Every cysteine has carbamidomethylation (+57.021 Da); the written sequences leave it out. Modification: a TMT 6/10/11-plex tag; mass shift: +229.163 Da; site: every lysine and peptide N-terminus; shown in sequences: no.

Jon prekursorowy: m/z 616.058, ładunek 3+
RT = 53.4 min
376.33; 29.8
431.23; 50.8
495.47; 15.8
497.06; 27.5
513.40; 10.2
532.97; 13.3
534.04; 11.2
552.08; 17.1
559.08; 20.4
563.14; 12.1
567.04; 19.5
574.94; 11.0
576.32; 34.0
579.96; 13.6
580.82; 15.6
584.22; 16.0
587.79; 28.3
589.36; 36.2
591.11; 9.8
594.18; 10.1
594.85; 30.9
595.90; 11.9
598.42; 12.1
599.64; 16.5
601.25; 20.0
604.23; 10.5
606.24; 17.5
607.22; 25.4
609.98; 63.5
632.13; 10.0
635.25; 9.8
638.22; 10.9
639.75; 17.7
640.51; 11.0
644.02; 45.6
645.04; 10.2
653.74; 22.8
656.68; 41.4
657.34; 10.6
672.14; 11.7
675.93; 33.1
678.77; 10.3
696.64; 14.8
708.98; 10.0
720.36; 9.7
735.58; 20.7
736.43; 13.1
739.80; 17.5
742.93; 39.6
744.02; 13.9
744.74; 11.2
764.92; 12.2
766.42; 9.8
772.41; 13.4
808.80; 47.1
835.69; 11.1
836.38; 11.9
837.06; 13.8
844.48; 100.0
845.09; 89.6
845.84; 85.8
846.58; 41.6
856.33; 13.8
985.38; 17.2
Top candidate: SLEIAIEQKK
Confidence: almost certain
Other possibilities: none close
Modified residues: only the fixed ones | Calculated mass: 1845.1544 Da | Bonds covered: 3 of 9 | Protein match: ERC protein 2 (Erc2, Q6PH08) | Protein positions: 666-675 | Precursor neutral mass: 1845.152 Da
Peaks accounted for: 376.33 y(1), 587.79 y(6)++, 609.98 p-H2O+++, 708.98 y(8)++

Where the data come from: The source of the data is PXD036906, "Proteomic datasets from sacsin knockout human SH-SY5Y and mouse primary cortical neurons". In terms of species, the sample is from Mus musculus. Digestion was done with trypsin. These are CID spectra. The fragment scans are low resolution (about ±0.5 m/z).